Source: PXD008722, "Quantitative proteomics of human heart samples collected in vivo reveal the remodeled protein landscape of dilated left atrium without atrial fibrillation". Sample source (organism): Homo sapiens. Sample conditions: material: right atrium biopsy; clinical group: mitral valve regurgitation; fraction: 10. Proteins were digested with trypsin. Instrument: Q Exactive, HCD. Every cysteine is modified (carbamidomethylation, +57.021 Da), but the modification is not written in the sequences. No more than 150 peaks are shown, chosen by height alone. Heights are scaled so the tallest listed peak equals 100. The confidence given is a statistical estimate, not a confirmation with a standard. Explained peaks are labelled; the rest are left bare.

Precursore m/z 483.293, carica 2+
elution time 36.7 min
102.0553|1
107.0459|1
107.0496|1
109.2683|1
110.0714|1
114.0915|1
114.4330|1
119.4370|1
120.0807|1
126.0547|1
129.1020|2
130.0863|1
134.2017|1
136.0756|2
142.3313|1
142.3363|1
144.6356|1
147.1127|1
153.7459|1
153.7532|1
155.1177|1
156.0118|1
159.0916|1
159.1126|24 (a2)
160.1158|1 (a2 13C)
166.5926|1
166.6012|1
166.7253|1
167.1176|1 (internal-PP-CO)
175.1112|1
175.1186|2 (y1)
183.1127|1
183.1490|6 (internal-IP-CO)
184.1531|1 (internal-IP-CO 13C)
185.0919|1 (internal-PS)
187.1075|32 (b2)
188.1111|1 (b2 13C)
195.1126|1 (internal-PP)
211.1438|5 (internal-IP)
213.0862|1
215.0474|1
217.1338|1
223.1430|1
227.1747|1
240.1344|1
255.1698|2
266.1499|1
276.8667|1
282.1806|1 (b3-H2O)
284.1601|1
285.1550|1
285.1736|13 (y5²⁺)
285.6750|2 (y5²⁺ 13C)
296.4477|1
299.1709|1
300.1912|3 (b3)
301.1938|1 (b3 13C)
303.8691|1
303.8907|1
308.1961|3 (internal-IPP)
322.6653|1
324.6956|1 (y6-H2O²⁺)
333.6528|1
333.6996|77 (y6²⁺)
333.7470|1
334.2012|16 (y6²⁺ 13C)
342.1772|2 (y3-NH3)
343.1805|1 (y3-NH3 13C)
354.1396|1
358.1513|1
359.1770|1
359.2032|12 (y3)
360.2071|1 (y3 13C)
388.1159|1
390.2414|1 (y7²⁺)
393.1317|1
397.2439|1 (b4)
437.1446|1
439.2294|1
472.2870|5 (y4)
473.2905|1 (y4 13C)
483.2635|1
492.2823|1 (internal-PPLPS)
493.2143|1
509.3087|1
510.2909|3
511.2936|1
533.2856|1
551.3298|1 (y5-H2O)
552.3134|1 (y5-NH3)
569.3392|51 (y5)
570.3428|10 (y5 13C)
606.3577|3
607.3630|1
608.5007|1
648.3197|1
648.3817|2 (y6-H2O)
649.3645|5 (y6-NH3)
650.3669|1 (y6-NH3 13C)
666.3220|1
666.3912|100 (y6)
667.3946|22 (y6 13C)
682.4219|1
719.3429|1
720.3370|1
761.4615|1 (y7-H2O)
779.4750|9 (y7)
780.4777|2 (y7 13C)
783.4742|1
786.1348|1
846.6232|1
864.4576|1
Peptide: SVIPPLPSR
Estimated probability: 99%
Modifications: none
Chemical formula: C44H76N12O12
Share of listed intensity explained: 91%
Bond coverage: 6 of 8
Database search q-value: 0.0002
Protein: Nascent polypeptide-associated complex subunit alpha, muscle-specific form (NACA, E9PAV3)
Residues: 355-363
Organism: Homo sapiens
Order not shown by the fragments: S1-V2, P7-S8